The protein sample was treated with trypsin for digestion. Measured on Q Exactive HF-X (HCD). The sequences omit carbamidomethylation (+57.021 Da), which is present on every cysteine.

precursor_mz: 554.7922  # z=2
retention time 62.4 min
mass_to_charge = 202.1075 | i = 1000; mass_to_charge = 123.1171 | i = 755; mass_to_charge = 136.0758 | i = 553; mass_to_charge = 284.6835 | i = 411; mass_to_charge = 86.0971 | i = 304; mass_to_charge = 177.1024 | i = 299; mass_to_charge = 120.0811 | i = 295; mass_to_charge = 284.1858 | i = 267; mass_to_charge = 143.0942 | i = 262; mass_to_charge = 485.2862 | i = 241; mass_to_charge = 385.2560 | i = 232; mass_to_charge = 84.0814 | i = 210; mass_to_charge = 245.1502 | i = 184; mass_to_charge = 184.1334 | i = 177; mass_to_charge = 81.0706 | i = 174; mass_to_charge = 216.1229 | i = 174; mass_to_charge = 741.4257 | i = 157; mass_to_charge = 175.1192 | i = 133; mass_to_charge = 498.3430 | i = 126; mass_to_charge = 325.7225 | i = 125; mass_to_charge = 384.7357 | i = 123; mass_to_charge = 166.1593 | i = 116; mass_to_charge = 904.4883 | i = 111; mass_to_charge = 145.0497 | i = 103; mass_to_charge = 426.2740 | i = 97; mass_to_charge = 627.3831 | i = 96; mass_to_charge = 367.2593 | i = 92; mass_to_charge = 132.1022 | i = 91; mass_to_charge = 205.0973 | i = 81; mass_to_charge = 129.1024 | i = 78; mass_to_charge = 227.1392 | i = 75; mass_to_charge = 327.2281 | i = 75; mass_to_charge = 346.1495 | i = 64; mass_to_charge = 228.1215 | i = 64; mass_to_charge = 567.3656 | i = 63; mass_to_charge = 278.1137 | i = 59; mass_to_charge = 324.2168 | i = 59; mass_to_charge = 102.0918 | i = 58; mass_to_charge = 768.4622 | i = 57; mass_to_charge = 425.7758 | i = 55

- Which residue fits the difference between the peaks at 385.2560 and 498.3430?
  Gap of 113.0870 observed, consistent with residue mass 113.0841 for leucine or isoleucine (L/I).

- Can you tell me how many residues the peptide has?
  The peptide has 9 residues.

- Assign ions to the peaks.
  175.1192 y_1+; 385.2560 y_3+; 498.3430 y_4+; 627.3831 y_5+; 741.4257 y_6+; 904.4883 y_7+; 205.0973 b_2+; 177.1024 a_2+; 86.0971 Imm-L/I; 120.0811 Imm-F; 136.0758 Imm-Y

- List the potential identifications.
  GFYNELPIR [99%]

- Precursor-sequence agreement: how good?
  With a calculated m/z of 554.7929, the error comes to -1.3 ppm.

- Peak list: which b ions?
  b2.